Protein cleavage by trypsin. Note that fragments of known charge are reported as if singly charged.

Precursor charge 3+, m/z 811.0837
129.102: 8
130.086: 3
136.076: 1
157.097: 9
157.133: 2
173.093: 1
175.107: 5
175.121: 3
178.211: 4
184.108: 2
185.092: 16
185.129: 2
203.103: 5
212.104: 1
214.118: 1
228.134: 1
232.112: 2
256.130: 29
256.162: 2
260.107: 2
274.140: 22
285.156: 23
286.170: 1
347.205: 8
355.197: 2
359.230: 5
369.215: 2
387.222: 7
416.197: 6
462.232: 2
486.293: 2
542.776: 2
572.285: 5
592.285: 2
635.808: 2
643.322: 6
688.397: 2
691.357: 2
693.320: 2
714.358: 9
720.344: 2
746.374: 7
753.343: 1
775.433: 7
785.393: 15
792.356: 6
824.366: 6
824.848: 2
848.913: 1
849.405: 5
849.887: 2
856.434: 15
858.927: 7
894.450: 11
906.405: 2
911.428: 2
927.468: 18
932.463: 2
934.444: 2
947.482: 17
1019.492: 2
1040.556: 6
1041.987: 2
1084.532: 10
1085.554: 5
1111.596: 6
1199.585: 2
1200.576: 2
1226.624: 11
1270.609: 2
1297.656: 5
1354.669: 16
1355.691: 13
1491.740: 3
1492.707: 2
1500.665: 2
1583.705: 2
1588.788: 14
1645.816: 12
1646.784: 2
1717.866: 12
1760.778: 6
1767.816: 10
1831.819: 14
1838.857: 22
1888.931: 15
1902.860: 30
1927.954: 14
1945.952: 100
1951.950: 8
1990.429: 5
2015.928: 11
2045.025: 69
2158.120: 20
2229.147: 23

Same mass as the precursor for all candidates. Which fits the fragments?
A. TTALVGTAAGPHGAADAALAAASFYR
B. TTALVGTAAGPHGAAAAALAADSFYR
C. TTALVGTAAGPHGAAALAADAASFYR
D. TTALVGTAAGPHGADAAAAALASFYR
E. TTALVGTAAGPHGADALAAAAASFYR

E (TTALVGTAAGPHGADALAAAAASFYR). Totals of matched b and y ions: 25 for A, 22 for B, 25 for C, 23 for D and 27 for E.

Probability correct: 99%
Labelled peaks:
internal VG-28: 129.102
imm. Y: 136.076
internal VG: 157.097
internal AL-28: 157.133
internal TA: 173.093
a2: 175.107
y1: 175.121
b2-18: 185.092
internal AL: 185.129
b2: 203.103
internal AAA: 214.118
b3-18: 256.130
b3: 274.140
internal AAAA: 285.156
a4: 359.230
b4-18: 369.215
b4: 387.222
b5: 486.293
y4: 572.285
y5: 643.322
y6: 714.358
y15^2+: 746.374
y7: 785.393
y8: 856.434
y18^2+: 858.927
y19^2+: 894.450
y9: 927.468
y10: 1040.556
y11: 1111.596
y12: 1226.624
y13: 1297.656
y14: 1354.669
y15: 1491.740
y16: 1588.788
y17: 1645.816
y20: 1888.931
y21-18: 1927.954
y21: 1945.952
y22: 2045.025
y23: 2158.120
y24: 2229.147